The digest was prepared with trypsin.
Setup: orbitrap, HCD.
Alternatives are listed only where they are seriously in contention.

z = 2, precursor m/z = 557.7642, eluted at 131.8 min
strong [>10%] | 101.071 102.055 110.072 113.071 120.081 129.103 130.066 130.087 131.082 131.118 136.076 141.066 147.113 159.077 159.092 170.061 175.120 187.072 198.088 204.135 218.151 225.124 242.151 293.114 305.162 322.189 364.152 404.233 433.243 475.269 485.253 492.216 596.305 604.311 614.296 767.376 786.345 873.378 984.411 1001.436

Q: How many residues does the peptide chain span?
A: The peptide is 9 residues long.

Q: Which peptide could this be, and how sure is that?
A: LQSGDEYFR
Match confidence: firm

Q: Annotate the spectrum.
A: 101.071 -> immonium Q, 102.055 -> immonium E, 120.081 -> immonium F, 136.076 -> immonium Y, 175.120 -> y1, 225.124 -> b2-17, 242.151 -> b2, 293.114 -> EY internal, 305.162 -> y2-17, 322.189 -> y2, 485.253 -> y3, 492.216 -> y8-18^2, 614.296 -> y4, 786.345 -> y6, 873.378 -> y7, 984.411 -> y8-17, 1001.436 -> y8

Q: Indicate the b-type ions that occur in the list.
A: b2.